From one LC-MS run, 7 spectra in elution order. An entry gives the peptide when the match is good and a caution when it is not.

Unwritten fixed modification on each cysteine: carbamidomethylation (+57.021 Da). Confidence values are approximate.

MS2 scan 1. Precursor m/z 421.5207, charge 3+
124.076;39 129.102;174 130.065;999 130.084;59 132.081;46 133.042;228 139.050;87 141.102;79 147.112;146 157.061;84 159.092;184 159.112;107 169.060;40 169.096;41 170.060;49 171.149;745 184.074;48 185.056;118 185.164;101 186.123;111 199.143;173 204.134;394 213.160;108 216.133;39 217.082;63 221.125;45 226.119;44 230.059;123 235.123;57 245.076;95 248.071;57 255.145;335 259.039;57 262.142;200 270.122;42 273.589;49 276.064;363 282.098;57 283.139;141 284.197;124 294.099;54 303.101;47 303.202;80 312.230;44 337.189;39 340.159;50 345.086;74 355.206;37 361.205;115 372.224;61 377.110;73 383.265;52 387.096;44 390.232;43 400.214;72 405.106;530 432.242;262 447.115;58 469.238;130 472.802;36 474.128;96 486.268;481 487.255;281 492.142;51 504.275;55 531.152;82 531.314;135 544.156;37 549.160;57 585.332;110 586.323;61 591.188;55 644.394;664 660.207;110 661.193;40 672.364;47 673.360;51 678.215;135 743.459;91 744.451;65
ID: unidentified
Precursor neutral mass: 1261.540 Da

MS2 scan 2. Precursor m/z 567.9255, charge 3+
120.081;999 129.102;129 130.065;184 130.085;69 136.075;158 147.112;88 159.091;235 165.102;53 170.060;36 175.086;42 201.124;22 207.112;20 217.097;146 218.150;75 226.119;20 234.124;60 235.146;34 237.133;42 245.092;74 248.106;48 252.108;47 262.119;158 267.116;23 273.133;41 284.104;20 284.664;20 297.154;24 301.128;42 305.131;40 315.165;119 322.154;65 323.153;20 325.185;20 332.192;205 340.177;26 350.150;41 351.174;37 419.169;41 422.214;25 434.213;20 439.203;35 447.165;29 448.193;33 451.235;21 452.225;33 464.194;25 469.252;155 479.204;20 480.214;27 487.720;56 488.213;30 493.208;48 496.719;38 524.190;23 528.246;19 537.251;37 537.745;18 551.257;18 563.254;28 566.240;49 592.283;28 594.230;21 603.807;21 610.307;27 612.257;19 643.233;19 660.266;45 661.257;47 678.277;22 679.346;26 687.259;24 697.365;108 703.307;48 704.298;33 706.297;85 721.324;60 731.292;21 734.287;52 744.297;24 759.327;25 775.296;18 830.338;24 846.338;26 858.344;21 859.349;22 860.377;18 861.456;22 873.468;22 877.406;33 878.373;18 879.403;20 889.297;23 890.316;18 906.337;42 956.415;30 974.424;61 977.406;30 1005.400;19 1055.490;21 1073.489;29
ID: unknown
Precursor neutral mass: 1700.755 Da

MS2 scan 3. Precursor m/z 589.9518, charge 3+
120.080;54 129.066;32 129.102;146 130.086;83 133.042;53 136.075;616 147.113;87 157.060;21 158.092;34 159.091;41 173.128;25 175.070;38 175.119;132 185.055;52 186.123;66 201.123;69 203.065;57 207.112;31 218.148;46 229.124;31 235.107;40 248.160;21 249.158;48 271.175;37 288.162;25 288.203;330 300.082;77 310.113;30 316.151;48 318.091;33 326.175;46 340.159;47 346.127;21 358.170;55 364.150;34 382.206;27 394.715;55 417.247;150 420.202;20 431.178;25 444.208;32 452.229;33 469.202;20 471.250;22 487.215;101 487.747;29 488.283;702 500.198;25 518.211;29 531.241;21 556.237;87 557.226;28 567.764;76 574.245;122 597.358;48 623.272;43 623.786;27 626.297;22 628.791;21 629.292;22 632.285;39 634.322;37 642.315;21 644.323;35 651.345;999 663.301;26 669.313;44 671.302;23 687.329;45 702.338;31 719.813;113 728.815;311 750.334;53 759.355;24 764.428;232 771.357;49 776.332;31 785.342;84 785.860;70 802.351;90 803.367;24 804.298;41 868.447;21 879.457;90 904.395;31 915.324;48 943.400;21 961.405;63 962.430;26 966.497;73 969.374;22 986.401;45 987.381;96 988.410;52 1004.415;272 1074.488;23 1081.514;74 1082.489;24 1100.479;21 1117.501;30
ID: [+43.0058]-GKEESLDSDLYAELR
Probability: 85%
Alternatives: something unlisted - 15%
PTMs: carbamylation on the N-terminus; Share of listed intensity explained: 66%; Bond coverage: 12 of 14; Precursor neutral mass: 1766.834 Da; Residues the ladder does not order: G1-E3
Peak identities: y5 651.345, y4 488.283, Imm-Y 136.075, y2 288.203, b9 1004.415, y6 764.428, y3 417.247, y1 175.119, b5 574.245, b4 487.215, b9-NH3 987.381, b7 802.351, y7 879.457, b5-H2O 556.237, internal-DSD-H2O 300.082, y9 1081.514, y8 966.497, internal-SL 201.123, internal-DS 203.065, b3 358.170, internal-DS-H2O 185.055, internal-SLD 316.151, b3-H2O 340.159, y5²⁺ 326.175, b9-H2O 986.401, b6 687.329, b6-H2O 669.313, b4-H2O²⁺ 235.107, internal-DS-CO 175.070, y2-NH3 271.175, y5-NH3 634.322, y1-NH3 158.092, internal-YAE 364.150, internal-DSD 318.091, b10 1117.501, internal-SL-CO 173.128, internal-LDSD 431.178, b10-NH3 1100.479, internal-EES 346.127, b4-H2O 469.202

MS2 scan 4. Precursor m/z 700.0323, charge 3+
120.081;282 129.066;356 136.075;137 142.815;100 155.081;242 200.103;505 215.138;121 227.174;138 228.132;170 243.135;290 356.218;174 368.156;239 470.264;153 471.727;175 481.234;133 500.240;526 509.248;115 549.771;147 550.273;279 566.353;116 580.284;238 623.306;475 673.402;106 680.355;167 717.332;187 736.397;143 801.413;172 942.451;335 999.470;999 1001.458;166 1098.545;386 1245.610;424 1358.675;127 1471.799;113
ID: GAAANLELIFVGPQHAGNYR
Probability: 99%
PTMs: none; Share of listed intensity explained: 87%; Bond coverage: 11 of 19; Precursor neutral mass: 2097.075 Da; Termini: one end was not made by the enzyme; Residues the ladder does not order: G1-A2, A4-E7, P13-Q14, G17-R20
Peak identities: y9 999.470, y9²⁺ 500.240, b3 200.103, y11²⁺ 623.306, y11 1245.610, y10 1098.545, b2 129.066, y8 942.451, internal-LE 243.135, Imm-F 120.081, internal-GP 155.081, b5-NH3 368.156, y5 580.284, y6 717.332, y8²⁺ 471.727, internal-LEL 356.218, internal-NL 228.132, internal-NLEL 470.264, y10²⁺ 549.771, y13²⁺ 736.397, internal-LI 227.174, Imm-Y 136.075, b6-NH3 481.234, y12 1358.675, internal-LE-CO 215.138, y4 509.248, y13 1471.799

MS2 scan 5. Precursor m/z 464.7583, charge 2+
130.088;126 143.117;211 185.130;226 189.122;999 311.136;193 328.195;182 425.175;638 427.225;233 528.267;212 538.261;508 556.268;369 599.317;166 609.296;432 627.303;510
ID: EAGAGGLAIAV
Probability: 80%
Alternatives: something unlisted - 20%
Precursor neutral mass: 927.502 Da
Peak identities: y2 189.122, b6-H2O 425.175, b8 627.303, b7-H2O 538.261, b8-H2O 609.296, b7 556.268, internal-LA 185.130, b4-H2O 311.136, a8 599.317

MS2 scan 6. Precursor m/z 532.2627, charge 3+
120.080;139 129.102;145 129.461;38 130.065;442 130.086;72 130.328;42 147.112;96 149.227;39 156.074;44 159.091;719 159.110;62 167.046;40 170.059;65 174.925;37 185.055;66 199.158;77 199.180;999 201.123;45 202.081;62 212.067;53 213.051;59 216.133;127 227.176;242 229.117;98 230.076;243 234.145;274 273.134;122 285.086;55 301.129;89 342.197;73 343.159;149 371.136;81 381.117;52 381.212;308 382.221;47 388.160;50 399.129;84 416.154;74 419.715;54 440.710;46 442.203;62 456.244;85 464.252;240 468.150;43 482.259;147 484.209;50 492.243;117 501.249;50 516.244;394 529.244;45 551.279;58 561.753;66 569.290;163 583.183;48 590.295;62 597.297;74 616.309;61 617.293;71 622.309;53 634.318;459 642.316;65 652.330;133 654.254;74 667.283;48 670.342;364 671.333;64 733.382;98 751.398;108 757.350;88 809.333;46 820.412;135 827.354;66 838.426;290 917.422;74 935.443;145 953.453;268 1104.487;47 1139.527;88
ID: LLDNWDSVT[-18.0106]STFSK
Probability: 70%
Alternatives: LLDNWDS[-18.0106]VTSTFSK - 10%; something unlisted - 20%
Precursor neutral mass: 1593.766 Da
Peak identities, taking the likeliest candidate: a2 199.180, Imm-W 159.091, y6-H2O 634.318, y3 381.212, y8 838.426, y2 234.145, y9 953.453, internal-DN 230.076, b2 227.176, y4-H2O 464.252, y5 569.290, internal-LDN 343.159, y4 482.259, y1-H2O 129.102, y9-H2O 935.443, Imm-F 120.080, y8-H2O 820.412, y6 652.330, y2-H2O 216.133, internal-NW-CO 273.134, y7 751.398, internal-LD 229.117, y7-H2O 733.382, y1 147.112, internal-NW 301.129, y10 1139.527, b6 757.350, b4 456.244, internal-DNW 416.154, b3 342.197, y1-NH3 130.086, b7-NH3 827.354, y10-NH3²⁺ 561.753, b5 642.316, internal-DN-CO 202.081, y5-H2O 551.279, y8²⁺ 419.715, internal-LD-CO 201.123

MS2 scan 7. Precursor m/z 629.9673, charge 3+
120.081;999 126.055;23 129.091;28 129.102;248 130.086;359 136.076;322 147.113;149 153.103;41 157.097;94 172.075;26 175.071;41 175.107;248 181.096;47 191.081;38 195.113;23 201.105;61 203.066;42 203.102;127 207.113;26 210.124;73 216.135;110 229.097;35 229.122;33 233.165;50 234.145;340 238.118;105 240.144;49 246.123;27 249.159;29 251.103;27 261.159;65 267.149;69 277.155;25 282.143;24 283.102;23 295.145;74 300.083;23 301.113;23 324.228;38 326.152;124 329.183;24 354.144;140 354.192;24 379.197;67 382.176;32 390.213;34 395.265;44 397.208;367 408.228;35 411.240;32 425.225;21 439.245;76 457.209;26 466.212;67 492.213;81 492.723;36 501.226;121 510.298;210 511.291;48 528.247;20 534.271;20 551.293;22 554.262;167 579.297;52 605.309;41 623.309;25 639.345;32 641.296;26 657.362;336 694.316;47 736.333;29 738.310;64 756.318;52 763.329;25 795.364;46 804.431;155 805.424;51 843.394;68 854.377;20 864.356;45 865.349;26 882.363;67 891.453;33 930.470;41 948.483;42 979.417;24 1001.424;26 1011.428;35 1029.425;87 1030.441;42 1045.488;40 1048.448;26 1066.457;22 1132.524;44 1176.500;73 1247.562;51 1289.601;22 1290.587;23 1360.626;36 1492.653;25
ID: TTPPMLDSD[-18.0106]GSFFLYSK
Probability: 65%
Alternatives: TTPPMLDS[-18.0106]DGSFFLYSK - 20%; something unlisted - 15%
Precursor neutral mass: 1886.880 Da
Peak identities, taking the likeliest candidate: Imm-F 120.081, b4 397.208, y1-NH3 130.086, y2 234.145, y5 657.362, Imm-Y 136.076, a2 175.107, y1-H2O 129.102, y4 510.298, internal-PPMLD 554.262, y6 804.431, y1 147.113, b2 203.102, internal-PPM 326.152, y2-H2O 216.135, internal-FF 295.145, internal-FF-CO 267.149, b8 843.394, b4-H2O 379.197, internal-FL 261.159, y11 1247.562, internal-FL-CO 233.165, y10 1132.524, y8 948.483, internal-DS 203.066, internal-DS-CO 175.071, y8-H2O 930.470, y9 1045.488, y12 1360.626, internal-FFL 408.228, y7 891.453, internal-SFF 382.176, y5-H2O 639.345, internal-LY-CO 249.159, internal-YS 251.103, internal-PMLD 457.209, internal-PPMLDS 641.296, internal-LY 277.155, b10-H2O 979.417, y5²⁺ 329.183, b3-H2O 282.143, internal-PP 195.113, internal-DSD[-18.0106] 300.083, b11-H2O 1066.457, b5 528.247

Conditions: Sample species: Homo sapiens. Conditioned media (48 h supplement-free culture or L-PRF), 3 kDa ultrafiltration, BCA assay, 10 µg protein trypsin digested; 0.5 µg peptides on Ultimate 3000 nano-LC with Orbitrap Exploris 480, label-free quantitation. Experimental condition: material: L-PRF conditioned medium; extract: conditioned medium, 3 kDa ultrafiltration. The proteins had been digested by trypsin. The technique used to fragment the peptides was HCD.